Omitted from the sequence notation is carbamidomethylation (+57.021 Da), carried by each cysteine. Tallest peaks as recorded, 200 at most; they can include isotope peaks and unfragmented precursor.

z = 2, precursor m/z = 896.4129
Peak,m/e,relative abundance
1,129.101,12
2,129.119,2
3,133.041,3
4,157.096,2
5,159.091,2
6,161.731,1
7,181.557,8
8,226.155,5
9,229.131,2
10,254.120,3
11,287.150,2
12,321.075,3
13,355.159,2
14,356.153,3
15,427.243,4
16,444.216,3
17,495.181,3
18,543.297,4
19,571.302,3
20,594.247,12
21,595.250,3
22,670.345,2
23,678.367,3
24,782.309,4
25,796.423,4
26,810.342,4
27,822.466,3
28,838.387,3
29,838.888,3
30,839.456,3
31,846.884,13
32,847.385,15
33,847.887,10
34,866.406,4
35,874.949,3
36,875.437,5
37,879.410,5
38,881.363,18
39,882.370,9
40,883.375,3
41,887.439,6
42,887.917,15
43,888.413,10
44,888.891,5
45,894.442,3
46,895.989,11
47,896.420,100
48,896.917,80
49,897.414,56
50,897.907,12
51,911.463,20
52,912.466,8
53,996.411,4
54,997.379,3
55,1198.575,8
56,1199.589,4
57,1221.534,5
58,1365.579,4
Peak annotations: y4+ = 594.247; y7+ = 881.363; y10+ = 1221.534; y12+ = 1365.579; b2+ = 157.096; b5+ = 427.243; b7+ = 571.302; b10+ = 911.463; b13+ = 1198.575; b10-NH3+ = 894.442; a2+ = 129.101; a7+ = 543.297; parent-NH3++ = 887.917; internal PK = 226.155; internal ATDR = 444.216; immonium C(cam) = 133.041; y4+ 13C = 595.250; y7+ 13C = 882.370; y7+ 13C2 = 883.375; parent-NH3++ 13C = 888.413; b10+ 13C = 912.466; b13+ 13C = 1199.589
Proposed sequence: GVGGRGSPKDATDRCCV - strong, 90%
Precursor mass error: -2.2 ppm; Explained intensity: 29%; Cleavages seen: 5 of 16; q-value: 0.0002; Source protein: Phospholipase A2, membrane associated (PLA2G2A, P14555); Protein's organism: Homo sapiens; Precursor neutral mass: 1790.811 Da; Order not shown by the fragments: G1-V2, G3-R5, G6-S7, P8-D10, A11-D13, R14-V17

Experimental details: organism=Homo sapiens. Conditions of this sample: material: tear fluid; extract: endogenous peptides (10 kDa filtrate). Data were acquired on peptides that had not been treated with a protease. These are HCD spectra acquired on Orbitrap Eclipse.